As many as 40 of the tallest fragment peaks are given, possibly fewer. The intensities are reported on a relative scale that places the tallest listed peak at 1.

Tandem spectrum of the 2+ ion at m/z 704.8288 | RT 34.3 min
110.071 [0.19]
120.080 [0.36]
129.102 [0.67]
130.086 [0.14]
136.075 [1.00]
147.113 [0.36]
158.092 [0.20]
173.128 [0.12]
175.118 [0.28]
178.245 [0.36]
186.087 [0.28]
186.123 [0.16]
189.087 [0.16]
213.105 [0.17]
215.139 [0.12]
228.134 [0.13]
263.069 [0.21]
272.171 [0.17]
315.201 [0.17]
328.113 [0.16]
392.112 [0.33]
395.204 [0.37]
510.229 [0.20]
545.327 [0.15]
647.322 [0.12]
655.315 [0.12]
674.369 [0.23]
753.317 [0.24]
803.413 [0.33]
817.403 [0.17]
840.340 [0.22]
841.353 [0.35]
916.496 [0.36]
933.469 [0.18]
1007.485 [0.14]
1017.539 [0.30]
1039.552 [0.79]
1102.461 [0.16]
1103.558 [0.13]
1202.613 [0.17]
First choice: M(ox)DETLEEGELVK (99%)
Modified residues: oxidation on M1; Molecular formula: C58H97N13O25S; Precursor error: -0.6 ppm; Bonds covered: 7 of 11; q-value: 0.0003; Residues the ladder does not order: M1-D2, G8-V11
Peak annotations: 147.113 [y1], 545.327 [y5], 674.369 [y6], 803.413 [y7], 916.496 [y8], 1017.539 [y9], 263.069 [b2], 392.112 [b3], 129.102 [y1-H2O], 130.086 [y1-NH3], 328.113 [b3-CH4SO]

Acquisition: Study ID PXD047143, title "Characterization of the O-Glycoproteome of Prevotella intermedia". Taxon: Prevotella intermedia ATCC 25611 = DSM 20706. Sample details: strain: ATCC 25611. Protein cleavage by trypsin. Acquisition was done on Orbitrap Fusion Lumos.